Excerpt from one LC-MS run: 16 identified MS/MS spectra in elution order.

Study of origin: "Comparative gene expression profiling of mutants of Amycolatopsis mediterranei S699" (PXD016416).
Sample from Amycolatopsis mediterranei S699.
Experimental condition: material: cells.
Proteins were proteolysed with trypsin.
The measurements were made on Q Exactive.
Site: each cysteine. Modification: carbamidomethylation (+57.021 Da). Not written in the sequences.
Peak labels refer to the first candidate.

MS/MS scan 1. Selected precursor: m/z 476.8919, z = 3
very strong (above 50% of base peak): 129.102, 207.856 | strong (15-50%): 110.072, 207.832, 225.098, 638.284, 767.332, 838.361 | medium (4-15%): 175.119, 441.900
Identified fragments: 110.072 = imm. H; 175.119 = y1; 638.284 = y6; 767.332 = y7; 838.361 = y8
Shortlist:
#1 TKHSHAEGGYGER	high, 90%
Mods: none | Elemental formula: C59H89N21O21 | Neutral mass: 1427.654 Da

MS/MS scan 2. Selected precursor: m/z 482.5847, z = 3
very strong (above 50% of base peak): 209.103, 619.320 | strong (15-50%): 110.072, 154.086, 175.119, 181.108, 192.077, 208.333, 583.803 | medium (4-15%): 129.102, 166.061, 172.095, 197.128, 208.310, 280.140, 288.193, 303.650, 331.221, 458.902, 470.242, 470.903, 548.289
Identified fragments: 110.072 = imm. H; 175.119 = y1; 181.108 = a2; 209.103 = b2; 280.140 = b3; 331.221 = y2; 458.902 = y13(3+); 470.242 = y8(2+); 548.289 = y10(2+); 583.803 = y11(2+); 619.320 = y12(2+)
Shortlist:
#1 AHAAGVHAAVDDRR	high, 90%
Mods: none | Elemental formula: C59H96N24O19 | Neutral mass: 1444.732 Da

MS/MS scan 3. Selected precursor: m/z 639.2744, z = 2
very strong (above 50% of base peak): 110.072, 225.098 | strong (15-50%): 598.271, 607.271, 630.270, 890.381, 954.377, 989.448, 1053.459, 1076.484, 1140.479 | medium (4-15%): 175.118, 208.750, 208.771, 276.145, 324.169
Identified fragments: 110.072 = imm. H; 175.118 = y1; 225.098 = b2; 324.169 = b3; 607.271 = prec-CH4SO(2+); 630.270 = prec-H2O(2+); 890.381 = y8-CH4SO; 954.377 = y8; 989.448 = y9-CH4SO; 1053.459 = y9; 1076.484 = y10-CH4SO; 1140.479 = y10
Shortlist:
#1 HSVSSAEEM[Oxidation]ER	high, 90%
Mods: oxidation on M9 | Elemental formula: C49H80N16O22S | Neutral mass: 1276.534 Da

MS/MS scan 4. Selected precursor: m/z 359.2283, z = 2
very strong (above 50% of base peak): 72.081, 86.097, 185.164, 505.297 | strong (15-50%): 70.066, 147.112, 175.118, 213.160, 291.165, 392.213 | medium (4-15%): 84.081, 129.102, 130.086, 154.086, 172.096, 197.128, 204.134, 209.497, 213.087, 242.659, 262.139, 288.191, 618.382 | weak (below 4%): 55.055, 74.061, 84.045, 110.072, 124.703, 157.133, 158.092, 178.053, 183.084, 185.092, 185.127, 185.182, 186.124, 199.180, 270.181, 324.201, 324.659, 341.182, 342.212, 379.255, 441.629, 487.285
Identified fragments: 72.081 = imm. V; 74.061 = imm. T; 84.081 = imm. K-NH3; 86.097 = imm. L/I; 129.102 = y1-H2O; 130.086 = y1-NH3; 147.112 = y1; 185.164 = a2; 186.124 = y2-H2O; 204.134 = y2; 213.160 = b2; 291.165 = y3; 392.213 = y4; 487.285 = y5-H2O; 505.297 = y5; 618.382 = y6
Shortlist:
#1 VLLTSGK	very high, 98%
Mods: none | Elemental formula: C32H60N8O10 | Neutral mass: 716.442 Da

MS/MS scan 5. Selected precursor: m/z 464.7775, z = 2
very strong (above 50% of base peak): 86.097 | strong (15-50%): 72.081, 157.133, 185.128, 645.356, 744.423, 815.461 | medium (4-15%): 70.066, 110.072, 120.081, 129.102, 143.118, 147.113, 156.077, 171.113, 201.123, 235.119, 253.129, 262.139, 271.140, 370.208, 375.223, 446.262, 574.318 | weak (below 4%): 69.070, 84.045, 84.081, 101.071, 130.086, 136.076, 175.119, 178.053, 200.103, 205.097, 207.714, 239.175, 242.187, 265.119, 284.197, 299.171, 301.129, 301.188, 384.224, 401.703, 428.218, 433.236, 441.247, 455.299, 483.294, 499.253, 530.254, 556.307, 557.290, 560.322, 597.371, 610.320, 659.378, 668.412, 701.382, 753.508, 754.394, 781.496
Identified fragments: 72.081 = imm. V; 84.045 = imm. Q-NH3; 84.081 = imm. K-NH3; 86.097 = imm. L/I; 101.071 = imm. Q; 129.102 = y1-H2O; 130.086 = y1-NH3; 143.118 = AV-CO internal; 147.113 = y1; 157.133 = a2; 171.113 = AV internal; 185.128 = b2; 200.103 = AQ internal; 262.139 = y2; 271.140 = AQA internal; 284.197 = b3; 299.171 = VAQ internal; 370.208 = AVAQ internal; 375.223 = y3; 384.224 = AQAL internal; 446.262 = y4; 455.299 = a5; 483.294 = b5; 556.307 = y5-H2O; 557.290 = y5-NH3; 574.318 = y5; 645.356 = y6; 744.423 = y7; 815.461 = y8
Shortlist:
#1 IAVAQALDK	very high, 99%
Mods: none | Elemental formula: C41H73N11O13 | Neutral mass: 927.540 Da

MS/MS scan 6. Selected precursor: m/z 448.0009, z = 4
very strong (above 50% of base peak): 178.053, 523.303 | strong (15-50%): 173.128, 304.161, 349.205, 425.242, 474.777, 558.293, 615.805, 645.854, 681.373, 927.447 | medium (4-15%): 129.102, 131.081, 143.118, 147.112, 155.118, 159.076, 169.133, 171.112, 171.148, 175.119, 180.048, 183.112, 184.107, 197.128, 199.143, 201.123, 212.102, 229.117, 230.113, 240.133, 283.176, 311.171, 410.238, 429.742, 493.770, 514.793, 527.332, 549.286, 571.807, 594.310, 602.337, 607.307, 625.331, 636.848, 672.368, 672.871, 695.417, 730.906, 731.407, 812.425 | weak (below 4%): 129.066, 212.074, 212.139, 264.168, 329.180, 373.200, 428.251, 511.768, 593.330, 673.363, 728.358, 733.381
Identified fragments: 129.066 = b2; 131.081 = GT-CO internal; 143.118 = VA-CO internal; 159.076 = GT internal; 169.133 = PV-CO internal; 171.112 = VA internal; 171.148 = VV-CO internal; 173.128 = TV-CO internal; 175.119 = y1; 183.112 = TV-H2O internal; 197.128 = PV internal; 199.143 = VV internal; 201.123 = TV internal; 212.102 = b3-H2O; 230.113 = b3; 311.171 = b4-H2O; 329.180 = b4; 349.205 = y9(3+); 410.238 = b5-H2O; 425.242 = y7(2+); 428.251 = b5; 474.777 = y8(2+); 514.793 = y9-NH3(2+); 523.303 = y9(2+); 593.330 = y11-H2O(2+); 594.310 = y5; 602.337 = y11(2+); 625.331 = b8-H2O; 636.848 = y12-H2O(2+); 645.854 = y12(2+); 672.368 = y13-H2O(2+); 672.871 = y13-H2O(2+)+i; 681.373 = y13(2+); 730.906 = y14(2+); 731.407 = y14(2+)+i; 733.381 = y6-NH3
Shortlist:
#1 AGTVVASGTPVVRPHGQR	very high, 99%
Mods: none | Elemental formula: C76H129N27O23 | Neutral mass: 1787.974 Da

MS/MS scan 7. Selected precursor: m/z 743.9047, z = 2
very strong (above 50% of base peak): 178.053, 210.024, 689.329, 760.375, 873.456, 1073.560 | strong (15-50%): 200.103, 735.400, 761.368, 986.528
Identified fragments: 200.103 = b2; 689.329 = y6; 735.400 = prec-NH3(2+); 760.375 = y7; 873.456 = y8; 986.528 = y9; 1073.560 = y10
Shortlist:
#1 QATLSLLAGQSNQR	high, 90%
Mods: none | Elemental formula: C61H107N21O22 | Neutral mass: 1485.795 Da

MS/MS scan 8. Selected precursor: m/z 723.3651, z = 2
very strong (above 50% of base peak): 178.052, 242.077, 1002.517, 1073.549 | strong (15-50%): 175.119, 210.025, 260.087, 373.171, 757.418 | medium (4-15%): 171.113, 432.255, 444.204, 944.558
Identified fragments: 171.113 = GL internal; 175.119 = y1; 242.077 = b3-H2O; 260.087 = b3; 373.171 = b4; 444.204 = b5; 1002.517 = y10; 1073.549 = y11
Shortlist:
#1 DSGLAGDDASALVVR	high, 90%
Mods: none | Elemental formula: C59H100N18O24 | Neutral mass: 1444.716 Da

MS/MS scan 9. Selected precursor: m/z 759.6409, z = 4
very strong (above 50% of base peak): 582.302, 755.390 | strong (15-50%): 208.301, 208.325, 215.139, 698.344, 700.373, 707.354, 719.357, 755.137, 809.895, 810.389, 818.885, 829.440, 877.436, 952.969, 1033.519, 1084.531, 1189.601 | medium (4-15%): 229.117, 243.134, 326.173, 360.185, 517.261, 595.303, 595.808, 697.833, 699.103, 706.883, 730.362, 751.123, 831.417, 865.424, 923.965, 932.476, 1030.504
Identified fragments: 215.139 = a2; 243.134 = b2; 326.173 = y8(3+); 360.185 = y5(2+); 517.261 = y9(2+); 582.302 = y4; 595.303 = y11(2+); 595.808 = y11(2+)+i; 699.103 = y25(4+); 700.373 = y13(2+); 719.357 = y5; 755.137 = prec-H2O(4+); 755.390 = prec-NH3(4+); 809.895 = b14-H2O(2+); 810.389 = b7; 818.885 = b14(2+); 831.417 = y22(3+); 877.436 = y7; 923.965 = b16(2+); 1030.504 = b19(2+); 1033.519 = y9; 1189.601 = y11
Shortlist:
#1 ELTVTHEIRNEGEQPIGVGVGTHPYFR	high, 90%
Mods: none | Elemental formula: C134H207N39O42 | Neutral mass: 3034.534 Da

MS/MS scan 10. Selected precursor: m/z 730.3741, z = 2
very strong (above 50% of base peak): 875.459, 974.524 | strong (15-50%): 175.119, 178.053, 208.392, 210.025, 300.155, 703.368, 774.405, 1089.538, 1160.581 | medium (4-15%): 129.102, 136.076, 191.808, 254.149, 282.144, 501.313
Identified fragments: 175.119 = y1; 282.144 = b3-H2O; 300.155 = b3; 501.313 = y5; 703.368 = y7; 774.405 = y8; 875.459 = y9; 974.524 = y10; 1089.538 = y11; 1160.581 = y12
Shortlist:
#1 EGIADVTASDLAAAR	very high, 99%
Mods: none | Elemental formula: C60H102N18O24 | Neutral mass: 1458.734 Da

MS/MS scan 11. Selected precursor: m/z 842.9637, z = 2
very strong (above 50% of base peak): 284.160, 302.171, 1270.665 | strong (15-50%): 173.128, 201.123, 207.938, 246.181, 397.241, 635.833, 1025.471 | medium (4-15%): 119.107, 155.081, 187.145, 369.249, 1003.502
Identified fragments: 155.081 = PG internal; 173.128 = a2; 201.123 = b2; 246.181 = y2; 284.160 = b3-H2O; 302.171 = b3; 397.241 = b4-H2O; 635.833 = y13(2+); 1003.502 = y10; 1270.665 = y13
Shortlist:
#1 TVTIPGLGSEALQGDVK	high, 90%
Mods: none | Elemental formula: C73H125N19O26 | Neutral mass: 1683.913 Da

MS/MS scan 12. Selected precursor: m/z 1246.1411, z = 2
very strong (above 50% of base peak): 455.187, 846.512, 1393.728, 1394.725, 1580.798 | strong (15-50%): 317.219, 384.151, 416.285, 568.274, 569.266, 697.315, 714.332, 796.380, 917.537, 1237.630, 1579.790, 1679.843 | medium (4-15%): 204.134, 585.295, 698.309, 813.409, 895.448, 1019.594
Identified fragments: 204.134 = y2; 317.219 = y3; 384.151 = b4-NH3; 416.285 = y4; 455.187 = b5-NH3; 568.274 = b6-NH3; 585.295 = b6; 697.315 = b7-NH3; 714.332 = b7; 796.380 = b8-NH3; 813.409 = b8; 846.512 = y8; 895.448 = b9-NH3; 917.537 = y9; 1237.630 = prec-NH3(2+); 1393.728 = y13; 1394.725 = y13+i; 1579.790 = y15
Shortlist:
#1 QTNGALEVVGEPYDTAPYGIVLGK	high, 90%
Mods: none | Elemental formula: C112H175N27O37 | Neutral mass: 2490.268 Da

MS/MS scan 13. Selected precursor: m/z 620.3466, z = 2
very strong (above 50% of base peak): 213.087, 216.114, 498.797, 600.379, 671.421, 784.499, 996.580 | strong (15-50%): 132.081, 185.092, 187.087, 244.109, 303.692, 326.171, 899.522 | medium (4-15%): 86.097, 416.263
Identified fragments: 86.097 = imm. L/I; 185.092 = PD-CO internal; 213.087 = PD internal; 216.114 = a2; 244.109 = b2; 326.171 = PDI internal; 416.263 = y3; 498.797 = y9(2+); 600.379 = y5; 671.421 = y6; 784.499 = y7; 899.522 = y8; 996.580 = y9
Shortlist:
#1 GWPDIAALLQR	very high, 99%
Mods: none | Elemental formula: C57H90N16O15 | Neutral mass: 1238.679 Da

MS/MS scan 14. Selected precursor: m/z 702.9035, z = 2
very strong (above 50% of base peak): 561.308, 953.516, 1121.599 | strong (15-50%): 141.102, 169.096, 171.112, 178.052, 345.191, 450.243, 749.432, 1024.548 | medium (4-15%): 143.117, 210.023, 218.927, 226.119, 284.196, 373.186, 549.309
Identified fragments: 141.102 = PA-CO internal; 143.117 = a2; 169.096 = PA internal; 171.112 = b2; 226.119 = PAG internal; 284.196 = b3; 373.186 = PAGF internal; 450.243 = y4; 549.309 = y5; 561.308 = y11(2+); 749.432 = y7; 953.516 = y9; 1024.548 = y10; 1121.599 = y11
Shortlist:
#1 GLLPAGFSLVGFAR	very high, 99%
Mods: none | Elemental formula: C67H105N17O16 | Neutral mass: 1403.792 Da

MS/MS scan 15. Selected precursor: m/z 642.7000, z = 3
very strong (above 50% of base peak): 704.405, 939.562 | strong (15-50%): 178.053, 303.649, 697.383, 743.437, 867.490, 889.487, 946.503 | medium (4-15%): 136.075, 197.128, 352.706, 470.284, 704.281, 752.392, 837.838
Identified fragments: 352.706 = y6(2+); 697.383 = b7; 704.405 = y6; 867.490 = b9; 889.487 = y8; 946.503 = y9
Shortlist:
#1 DKLPGSVVAIGNAPTALFR	high, 90%
Mods: none | Elemental formula: C87H144N24O25 | Neutral mass: 1925.078 Da

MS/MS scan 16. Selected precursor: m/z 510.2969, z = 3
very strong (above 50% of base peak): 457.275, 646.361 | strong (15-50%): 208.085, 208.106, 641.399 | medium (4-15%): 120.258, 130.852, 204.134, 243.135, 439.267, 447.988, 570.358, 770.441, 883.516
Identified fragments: 204.134 = y2; 243.135 = LE internal; 457.275 = y5; 570.358 = y6; 641.399 = y7; 646.361 = b6; 770.441 = y8; 883.516 = y9
Shortlist:
#1 M[Oxidation]KVSALLEALPGVGK	high, 90%
Mods: oxidation on M1 | Elemental formula: C68H121N17O20S | Neutral mass: 1527.869 Da